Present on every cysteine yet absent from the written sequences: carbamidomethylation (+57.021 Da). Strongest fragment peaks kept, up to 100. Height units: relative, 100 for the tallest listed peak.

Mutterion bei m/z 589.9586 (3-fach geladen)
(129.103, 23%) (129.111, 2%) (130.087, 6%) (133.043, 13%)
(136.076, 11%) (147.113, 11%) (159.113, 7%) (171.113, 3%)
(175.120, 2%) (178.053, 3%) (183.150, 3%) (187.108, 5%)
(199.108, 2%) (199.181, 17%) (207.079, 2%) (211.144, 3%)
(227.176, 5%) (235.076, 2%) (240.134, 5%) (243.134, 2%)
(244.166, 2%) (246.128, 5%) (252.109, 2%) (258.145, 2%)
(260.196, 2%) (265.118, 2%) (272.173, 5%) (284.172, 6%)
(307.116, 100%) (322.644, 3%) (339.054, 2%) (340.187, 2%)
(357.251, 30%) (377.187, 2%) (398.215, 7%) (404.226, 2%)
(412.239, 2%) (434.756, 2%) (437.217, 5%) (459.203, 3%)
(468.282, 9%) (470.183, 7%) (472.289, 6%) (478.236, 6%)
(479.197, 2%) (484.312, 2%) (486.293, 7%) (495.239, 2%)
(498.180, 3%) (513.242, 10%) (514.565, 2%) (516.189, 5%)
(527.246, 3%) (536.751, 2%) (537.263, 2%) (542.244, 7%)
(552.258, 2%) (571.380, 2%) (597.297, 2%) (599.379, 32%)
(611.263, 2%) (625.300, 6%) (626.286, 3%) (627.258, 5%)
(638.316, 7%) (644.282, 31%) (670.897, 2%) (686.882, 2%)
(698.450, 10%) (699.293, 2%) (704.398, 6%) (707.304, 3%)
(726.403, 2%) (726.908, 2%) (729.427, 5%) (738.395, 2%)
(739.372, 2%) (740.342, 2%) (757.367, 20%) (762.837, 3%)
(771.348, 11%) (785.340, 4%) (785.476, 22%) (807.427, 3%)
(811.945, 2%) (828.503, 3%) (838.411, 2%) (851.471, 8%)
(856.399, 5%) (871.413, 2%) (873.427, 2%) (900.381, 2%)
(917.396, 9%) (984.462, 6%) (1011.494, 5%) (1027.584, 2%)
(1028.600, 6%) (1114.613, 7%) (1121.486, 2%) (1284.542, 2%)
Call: LLKEYGFCIMDNHK [high]
Molecular formula: C79H122N20O22S2
Calculated mass: 1766.8484 Da
Intensity explained: 36%
Backbone bonds with an ion: 12 of 13
Protein match: DNA topoisomerase 1 (TOP1, P11387)
Position in protein: 334-347
Organism: Homo sapiens
Observed mass: 1766.854 Da
Peaks accounted for: y1-H2O (129.103); y1-NH3 (130.087); imm. C(cam) (133.043); imm. Y (136.076); y1 (147.113); a2 (199.181); b2 (227.176); y2 (284.172); y5 2+ (322.644); y3 (398.215); y7 2+ (459.203); b4 (484.312); int. MDNH (498.180); y4 (513.242); y12 3+ (514.565); y5-NH3 (627.258); y5 (644.282); b6 (704.398); y11 2+ (707.304); y6-NH3 (740.342); y6 (757.367); y12-NH3 2+ (762.837); y12 2+ (771.348); b7 (851.471); y7 (917.396); b8 (1011.494); y9 (1121.486); y10 (1284.542)

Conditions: The sample was prepared from Homo sapiens. Recorded for this sample: treatment: SP1 motif DNA; method: label-free; reduction/alkylation: DTT and iodoacetamide. The sample was digested using trypsin. Fragmentation technique: HCD.